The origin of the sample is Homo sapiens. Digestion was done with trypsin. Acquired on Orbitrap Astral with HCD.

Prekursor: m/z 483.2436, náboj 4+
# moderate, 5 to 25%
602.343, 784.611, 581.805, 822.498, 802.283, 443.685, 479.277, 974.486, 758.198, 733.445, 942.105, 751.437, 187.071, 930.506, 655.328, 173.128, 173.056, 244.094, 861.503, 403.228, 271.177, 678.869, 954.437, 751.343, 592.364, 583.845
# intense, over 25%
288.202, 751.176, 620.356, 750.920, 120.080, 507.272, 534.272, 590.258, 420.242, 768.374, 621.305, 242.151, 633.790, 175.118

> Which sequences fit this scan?
[TMTpro]-DSLLQDGEFSMDLR
P(correct): 99%
Alternatives: nothing close

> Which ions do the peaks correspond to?
ion	m/z
Imm-F	120.080
internal-DG	173.056
y1	175.118
internal-GE	187.071
internal-LQ	242.151
internal-QD	244.094
y2-NH3	271.177
y2	288.202
y3	403.228
b1	420.242
a2	479.277
b2	507.272
y4	534.272
y10-H2O^2	590.258
a3	592.364
b3-H2O	602.343
b3	620.356
y5	621.305
b4	733.445
y6-NH3	751.343
y6	768.374
b5	861.503
y8	954.437

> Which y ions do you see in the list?
y1, y2, y3, y4, y5, y6 and y8.

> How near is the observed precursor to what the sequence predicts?
Calculated m/z: 483.2441; error: -1.1 ppm.

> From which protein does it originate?
Profilin-1 (PFN1, P07737), residues 76 to 89.